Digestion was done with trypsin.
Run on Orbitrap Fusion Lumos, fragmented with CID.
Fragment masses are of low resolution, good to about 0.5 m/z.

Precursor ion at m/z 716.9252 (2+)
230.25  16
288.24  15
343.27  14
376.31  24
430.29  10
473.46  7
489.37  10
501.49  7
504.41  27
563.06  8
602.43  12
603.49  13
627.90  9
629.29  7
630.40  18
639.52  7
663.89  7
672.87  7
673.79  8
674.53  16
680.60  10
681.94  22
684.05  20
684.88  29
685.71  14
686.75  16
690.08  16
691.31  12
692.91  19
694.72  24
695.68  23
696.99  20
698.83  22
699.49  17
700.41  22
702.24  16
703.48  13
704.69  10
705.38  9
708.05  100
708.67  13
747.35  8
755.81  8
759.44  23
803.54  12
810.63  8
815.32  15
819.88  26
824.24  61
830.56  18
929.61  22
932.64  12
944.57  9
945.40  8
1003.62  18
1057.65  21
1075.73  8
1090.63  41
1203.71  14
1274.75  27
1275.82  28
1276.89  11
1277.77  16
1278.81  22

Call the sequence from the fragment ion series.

The precursor ion (m/z 716.9252, charge 2+) has a neutral mass of 1431.836 Da.

y series, read from the C-terminus, beginning at water plus a proton (19.018):
y1 376.31: +357.29 = K(+229.16)
y2 504.41: +128.10 = Q
y3 603.49: +99.08 = V
y4 674.53: +71.04 = A
y5 803.54: +129.01 = E
y6 932.64: +129.10 = E
y7 1003.62: +70.98 = A
y8 1090.63: +87.01 = S
Final y -> MH+: 342.21 = L/I with the terminal +229.16

The b series goes from the N-terminus, and its starting value is a proton (1.007):
b1 343.27: +342.26 = L/I with the terminal +229.16
b2 430.29: +87.02 = S
b3 501.49: +71.20 = A
b4 630.40: +128.91 = E
b5 759.44: +129.04 = E
b6 830.56: +71.12 = A
b7 929.61: +99.05 = V
b8 1057.65: +128.04 = Q
Final b -> MH+ less water: 357.18 = K(+229.16)

Peptide match (tmt)-LSAEEAVQK(tmt); calc. mass 1431.834 Da. The mass differences alone cannot distinguish L from I.

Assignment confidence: 0.99
Peak assignments: p-H2O^2 = 708.05, y8 = 1090.63, y2 = 504.41, y1 = 376.31, b5 = 759.44, b7 = 929.61, b8 = 1057.65, y7 = 1003.62, b4 = 630.40, b6 = 830.56, y4 = 674.53, b1 = 343.27, y3 = 603.49, a4 = 602.43, y6 = 932.64, y5 = 803.54, b2 = 430.29, b3 = 501.49, a3 = 473.46